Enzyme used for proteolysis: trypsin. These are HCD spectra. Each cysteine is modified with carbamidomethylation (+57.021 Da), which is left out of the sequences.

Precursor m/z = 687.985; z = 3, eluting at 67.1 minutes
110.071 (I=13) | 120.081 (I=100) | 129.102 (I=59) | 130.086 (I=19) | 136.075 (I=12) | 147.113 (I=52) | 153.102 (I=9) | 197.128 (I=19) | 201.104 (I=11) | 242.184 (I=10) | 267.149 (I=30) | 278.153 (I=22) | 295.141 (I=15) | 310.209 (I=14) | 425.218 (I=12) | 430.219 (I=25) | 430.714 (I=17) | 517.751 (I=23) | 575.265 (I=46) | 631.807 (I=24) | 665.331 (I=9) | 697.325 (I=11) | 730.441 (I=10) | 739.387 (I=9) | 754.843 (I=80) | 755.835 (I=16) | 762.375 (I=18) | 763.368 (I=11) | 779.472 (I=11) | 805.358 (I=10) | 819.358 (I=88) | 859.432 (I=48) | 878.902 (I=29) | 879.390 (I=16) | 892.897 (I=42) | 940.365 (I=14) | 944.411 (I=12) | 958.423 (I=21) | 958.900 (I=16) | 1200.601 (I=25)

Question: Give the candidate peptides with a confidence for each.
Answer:
1) RDRSQLYDDLMDEFMK (99%)

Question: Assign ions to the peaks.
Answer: 147.11: y1, 278.15: y2, 425.22: y3, 517.75: b8++, 575.27: b9++, 631.81: b10++, 697.33: b11++, 754.84: b12++, 819.36: b13++, 892.90: b14++, 958.42: b15++, 129.10: y1-H2O, 130.09: y1-NH3, 944.41: y15-H2O++, 739.39: b6-NH3, 120.08: imm(F), 136.08: imm(Y)

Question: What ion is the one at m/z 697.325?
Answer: That peak, m/z 697.325, is b11++: the first 11 residues (RDRSQLYDDLM), charge 2+.

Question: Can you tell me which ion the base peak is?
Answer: It is imm(F) at m/z 120.081: the immonium ion of phenylalanine.

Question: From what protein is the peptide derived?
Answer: NAD-dependent malic enzyme, mitochondrial (Me2, Q99KE1, Mus musculus), residues 225 to 240.